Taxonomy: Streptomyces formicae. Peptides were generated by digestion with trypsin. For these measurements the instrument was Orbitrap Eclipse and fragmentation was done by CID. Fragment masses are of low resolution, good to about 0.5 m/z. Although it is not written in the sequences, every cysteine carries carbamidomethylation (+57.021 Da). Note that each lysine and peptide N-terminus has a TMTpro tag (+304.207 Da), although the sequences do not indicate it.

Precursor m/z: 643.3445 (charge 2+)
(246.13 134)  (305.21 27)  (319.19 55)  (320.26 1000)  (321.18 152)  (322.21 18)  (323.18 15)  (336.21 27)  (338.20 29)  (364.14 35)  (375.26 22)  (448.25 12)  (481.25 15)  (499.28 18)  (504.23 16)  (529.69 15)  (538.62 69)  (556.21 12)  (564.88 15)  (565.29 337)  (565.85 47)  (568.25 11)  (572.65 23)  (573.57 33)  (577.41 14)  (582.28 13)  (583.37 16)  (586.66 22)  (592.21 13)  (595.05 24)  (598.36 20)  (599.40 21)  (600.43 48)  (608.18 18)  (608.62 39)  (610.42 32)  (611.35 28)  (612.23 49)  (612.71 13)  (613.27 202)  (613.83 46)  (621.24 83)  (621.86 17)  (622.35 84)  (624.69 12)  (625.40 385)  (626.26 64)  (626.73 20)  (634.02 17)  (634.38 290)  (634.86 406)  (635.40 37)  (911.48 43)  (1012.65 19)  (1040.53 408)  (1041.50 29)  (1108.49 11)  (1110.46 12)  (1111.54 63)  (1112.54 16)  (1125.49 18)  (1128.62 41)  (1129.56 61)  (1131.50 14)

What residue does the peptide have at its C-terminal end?
That is arginine (R).

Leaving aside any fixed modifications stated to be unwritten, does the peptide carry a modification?
No modifications to list.

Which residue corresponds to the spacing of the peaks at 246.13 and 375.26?
gap=129.13; residue=glutamate (E); residue mass=129.04

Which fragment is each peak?
mz,ion
246.13,y2 +AR
375.26,y3 +E
911.48,b5
1040.53,b6 +E
1111.54,b7 +A
634.38,p-H2O++
1041.50,b6 13C
1112.54,b7 13C

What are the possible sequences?
TGYREEAR
Estimated confidence: 99%

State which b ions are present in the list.
b5, b6 and b7.

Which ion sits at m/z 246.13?
The peak at m/z 246.13 is the ion y2, which here means the last 2 residues (AR), charge 1+.

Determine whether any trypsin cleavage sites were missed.
The missed-cleavage count is 1, with no cut after R4.